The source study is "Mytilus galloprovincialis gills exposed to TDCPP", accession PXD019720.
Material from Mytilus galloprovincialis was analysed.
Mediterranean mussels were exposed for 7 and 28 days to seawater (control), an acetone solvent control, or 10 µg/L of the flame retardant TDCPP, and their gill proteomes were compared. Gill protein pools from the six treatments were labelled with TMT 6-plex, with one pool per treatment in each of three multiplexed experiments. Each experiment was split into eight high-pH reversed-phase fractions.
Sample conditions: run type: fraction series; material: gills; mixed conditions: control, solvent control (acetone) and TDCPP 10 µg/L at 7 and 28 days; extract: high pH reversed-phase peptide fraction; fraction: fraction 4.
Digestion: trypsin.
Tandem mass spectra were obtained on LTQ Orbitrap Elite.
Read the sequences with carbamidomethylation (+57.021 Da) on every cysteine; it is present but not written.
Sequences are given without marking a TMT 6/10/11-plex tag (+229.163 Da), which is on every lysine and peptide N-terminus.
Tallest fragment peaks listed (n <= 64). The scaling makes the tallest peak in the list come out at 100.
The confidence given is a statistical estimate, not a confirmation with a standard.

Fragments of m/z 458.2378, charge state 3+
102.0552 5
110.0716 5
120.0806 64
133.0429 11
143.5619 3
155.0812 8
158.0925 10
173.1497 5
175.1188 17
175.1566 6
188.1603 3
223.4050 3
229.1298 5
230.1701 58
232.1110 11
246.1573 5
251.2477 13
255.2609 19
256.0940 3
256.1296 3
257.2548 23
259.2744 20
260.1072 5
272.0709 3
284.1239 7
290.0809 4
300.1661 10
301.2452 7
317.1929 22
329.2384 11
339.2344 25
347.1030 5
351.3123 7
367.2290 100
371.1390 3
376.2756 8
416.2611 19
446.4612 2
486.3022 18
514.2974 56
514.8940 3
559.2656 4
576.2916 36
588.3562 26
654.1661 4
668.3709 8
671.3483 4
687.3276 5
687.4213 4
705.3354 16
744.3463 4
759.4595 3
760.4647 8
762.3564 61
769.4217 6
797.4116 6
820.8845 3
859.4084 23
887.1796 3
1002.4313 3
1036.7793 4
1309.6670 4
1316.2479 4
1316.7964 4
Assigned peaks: 367.2290: b1, 120.0806: immonium F, 762.3564: y7, 230.1701: cleaved tag, 514.2974: b2, 576.2916: y5, 339.2344: a1, 859.4084: y8, 317.1929: y3, 416.2611: y4, 486.3022: a2, 175.1188: y1, 705.3354: y6, 232.1110: int(CV-CO), 133.0429: immonium C(cam), 300.1661: y3-NH3, 158.0925: y1-NH3, 668.3709: b4, 155.0812: int(PG), 284.1239: int(PGE), 769.4217: a5, 797.4116: b5, 110.0716: immonium H, 102.0552: immonium E, 687.3276: y6-H2O, 347.1030: int(GEC), 229.1298: y2-NH3, 246.1573: y2, 260.1072: int(CV), 290.0809: int(EC), 744.3463: y7-H2O, 559.2656: y5-NH3, 272.0709: int(EC-H2O)
Matches:
- HFPGECVAAR (very high, 99%)
Precursor mass error: -0.3 ppm